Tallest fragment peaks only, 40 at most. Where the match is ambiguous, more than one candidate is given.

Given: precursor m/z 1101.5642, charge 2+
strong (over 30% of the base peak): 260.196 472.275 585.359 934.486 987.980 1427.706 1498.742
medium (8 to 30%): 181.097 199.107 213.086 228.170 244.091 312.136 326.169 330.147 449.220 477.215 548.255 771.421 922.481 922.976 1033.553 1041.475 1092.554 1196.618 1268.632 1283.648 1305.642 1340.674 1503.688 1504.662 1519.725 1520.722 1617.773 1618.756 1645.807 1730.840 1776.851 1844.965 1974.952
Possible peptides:
1. KVPTMFASGSYVYGELPDLK (prob. 99%)
Elemental formula: C102H156N22O30S
Intensity explained: 83%
Cleavages seen: 14 of 19
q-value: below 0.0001
Observed mass: 2201.114 Da
Peak labels:
472.28,y4
260.20,y2
1427.71,y13
987.98,y18++
1498.74,y14
934.49,y8
585.36,y5
1645.81,y15
1340.67,y12
771.42,y7
330.15,int. PTM
477.22,int. PTMF
1974.95,y18
199.11,int. PT
1730.84,b16
1196.62,y10
312.14,int. PTM-H2O
548.26,int. PTMFA
1033.55,y9
1092.55,precursor-H2O++
1283.65,y11
326.17,int. LPD
1617.77,b15
1268.63,b12
181.10,int. PT-H2O
213.09,int. PD
1776.85,y16
228.17,b2

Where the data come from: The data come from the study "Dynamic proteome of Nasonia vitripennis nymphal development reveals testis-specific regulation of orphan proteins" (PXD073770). Biological source: Nasonia vitripennis. The protease used was trypsin. Spectra from Q Exactive HF.